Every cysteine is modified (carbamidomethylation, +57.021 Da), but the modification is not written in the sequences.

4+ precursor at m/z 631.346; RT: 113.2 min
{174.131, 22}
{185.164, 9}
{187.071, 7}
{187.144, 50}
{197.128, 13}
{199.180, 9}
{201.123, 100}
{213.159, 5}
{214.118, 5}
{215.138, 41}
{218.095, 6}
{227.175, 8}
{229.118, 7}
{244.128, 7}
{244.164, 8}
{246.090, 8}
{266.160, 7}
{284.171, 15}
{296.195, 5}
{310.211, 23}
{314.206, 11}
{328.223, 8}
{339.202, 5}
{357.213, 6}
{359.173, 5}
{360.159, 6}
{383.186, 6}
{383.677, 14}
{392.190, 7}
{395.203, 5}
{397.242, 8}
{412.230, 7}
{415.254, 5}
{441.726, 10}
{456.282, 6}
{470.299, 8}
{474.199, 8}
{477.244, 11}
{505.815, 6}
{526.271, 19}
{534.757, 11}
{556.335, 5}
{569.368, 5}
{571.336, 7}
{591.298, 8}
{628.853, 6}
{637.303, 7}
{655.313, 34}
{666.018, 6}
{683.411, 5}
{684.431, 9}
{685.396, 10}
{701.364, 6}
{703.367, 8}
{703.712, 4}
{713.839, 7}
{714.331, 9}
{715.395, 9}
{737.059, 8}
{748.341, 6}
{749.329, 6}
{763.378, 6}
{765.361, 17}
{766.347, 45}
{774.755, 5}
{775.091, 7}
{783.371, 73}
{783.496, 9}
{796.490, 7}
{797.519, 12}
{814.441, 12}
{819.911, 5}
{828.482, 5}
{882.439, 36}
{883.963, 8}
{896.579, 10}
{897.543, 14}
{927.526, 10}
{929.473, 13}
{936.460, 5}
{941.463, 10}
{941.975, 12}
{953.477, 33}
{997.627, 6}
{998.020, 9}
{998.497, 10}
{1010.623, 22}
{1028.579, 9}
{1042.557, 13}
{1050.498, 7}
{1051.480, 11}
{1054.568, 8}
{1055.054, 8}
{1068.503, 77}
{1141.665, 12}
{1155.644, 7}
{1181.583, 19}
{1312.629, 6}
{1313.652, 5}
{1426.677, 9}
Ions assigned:
ion	m/z
y2 +HK	284.17
y3 +Q	412.23
y4 +N	526.27
y5 +E	655.31
y6 +Q	783.37
y6++	392.19
y7 +V	882.44
y7++	441.73
y8 +A	953.48
y8++	477.24
y9 +D	1068.50
y9++	534.76
y10 +L	1181.58
y10++	591.30
y11 +M	1312.63
y12 +N	1426.68
y12++	713.84
y13++ +V	763.38
y14++ +L	819.91
y15++ +K	883.96
y17++ +LD	998.02
y18++ +L	1054.57
y18+++	703.37
y19+++ +T	737.06
y20+++ +L	774.76
b2 +TV	201.12
b3 +L	314.21
b4 +T	415.25
b9	997.63
y2-H2O	266.16
y3-NH3	395.20
y5-H2O	637.30
y6-H2O	765.36
y6-NH3	766.35
y6-H2O++	383.19
y6-NH3++	383.68
y8-NH3	936.46
y9-H2O	1050.50
y9-NH3	1051.48
b3-H2O	296.20
b4-H2O	397.24
VL-CO internal	185.16
DA internal	187.07
LT-CO internal	187.14
LT-H2O internal	197.13
LL-CO internal	199.18
VL internal	213.16
VN internal	214.12
LT internal	215.14
NM-CO internal	218.10
LL internal	227.18
LD internal	229.12
DK internal	244.13
NM internal	246.09
LTL-H2O internal	310.21
LTL internal	328.22
LDK internal	357.21
NML internal	359.17
MLD internal	360.16
DKLV internal	456.28
LLDK internal	470.30
NMLD internal	474.20
y20+++ 13C	775.09
Sequence: TVLTLLDKLVNMLDAVQENQHK
ID confidence: 99%
Mods: none; Chemical formula: C110H188N30O35S; Calculated mass: 2521.3574 Da; Backbone bonds with an ion: 18 of 21; Source protein: Caveolae-associated protein 2 (CAVIN2, O95810); Measured neutral mass: 2521.355 Da; Residues whose order the peaks leave open: T1-V2, L6-D7, H21-K22

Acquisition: This sample is of Homo sapiens origin. The method of fragmentation was HCD.